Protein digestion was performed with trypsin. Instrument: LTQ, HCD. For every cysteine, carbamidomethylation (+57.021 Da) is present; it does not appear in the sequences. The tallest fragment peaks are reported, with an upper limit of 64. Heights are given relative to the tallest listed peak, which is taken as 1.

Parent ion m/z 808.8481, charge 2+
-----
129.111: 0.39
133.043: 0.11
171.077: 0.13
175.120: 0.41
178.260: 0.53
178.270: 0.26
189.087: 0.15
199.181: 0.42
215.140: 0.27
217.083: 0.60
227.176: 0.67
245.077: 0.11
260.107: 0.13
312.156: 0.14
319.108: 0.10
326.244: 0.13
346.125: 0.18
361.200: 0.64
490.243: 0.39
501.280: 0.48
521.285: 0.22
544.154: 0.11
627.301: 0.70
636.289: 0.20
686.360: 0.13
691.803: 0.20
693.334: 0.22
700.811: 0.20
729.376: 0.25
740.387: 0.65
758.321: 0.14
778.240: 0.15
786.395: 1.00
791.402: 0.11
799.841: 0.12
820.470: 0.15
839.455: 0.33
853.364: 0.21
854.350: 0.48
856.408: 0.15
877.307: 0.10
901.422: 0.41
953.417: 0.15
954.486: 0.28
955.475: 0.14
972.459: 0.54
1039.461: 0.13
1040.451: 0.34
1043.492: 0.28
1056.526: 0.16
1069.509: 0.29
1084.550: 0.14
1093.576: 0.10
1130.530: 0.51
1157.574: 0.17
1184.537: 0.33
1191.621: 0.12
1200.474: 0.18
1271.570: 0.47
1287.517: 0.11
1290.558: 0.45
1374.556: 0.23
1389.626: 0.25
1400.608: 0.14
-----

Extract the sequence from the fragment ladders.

The neutral mass calculated from the precursor m/z 808.8481 and charge 2+ is 1615.682 Da.

Stepping through the y ions from the C-terminus, beginning from water plus a proton (19.018):
y1 175.120: +156.102 = R
y2 361.200: +186.080 = W
y3 490.243: +129.043 = E
y4 627.301: +137.058 = H
y5 740.387: +113.086 = L/I
y6 839.455: +99.068 = V
y7 954.486: +115.031 = D
y8 1069.509: +115.023 = D
y9 1184.537: +115.028 = D
y10 1271.570: +87.033 = S
y11 1400.608: +129.038 = E
Step from the last y ion to MH+: 216.08 = maybe D + T, or E + S; order not shown

From a start of one proton (1.007), the b ions read from the N-terminal end:
b2 217.083: +216.076 = maybe D + T, or E + S; order not shown
b3 346.125: +129.042 = E
b(n) 778.240: +432.115 = residues left unassigned
b(n) 877.307: +99.067 = V

Putting the steps together: <gap 216.076>ESDDDVLHEWR. This is not a full sequence. L = Leu or Ile.

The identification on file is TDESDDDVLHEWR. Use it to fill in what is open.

Gap 216.076 -> TD (216.075)
The whole peptide comes to 1615.675 Da, against 1615.682 measured.

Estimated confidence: 99%
Assignments:
175.120,y1
189.087,a2
217.083,b2
346.125,b3
361.200,y2
490.243,y3
627.301,y4
636.289,y10^2+
691.803,y11-18^2+
700.811,y11^2+
740.387,y5
758.321,y12^2+
778.240,b7
799.841,p-18^2+
839.455,y6
877.307,b8
954.486,y7
1069.509,y8
1184.537,y9
1271.570,y10
1400.608,y11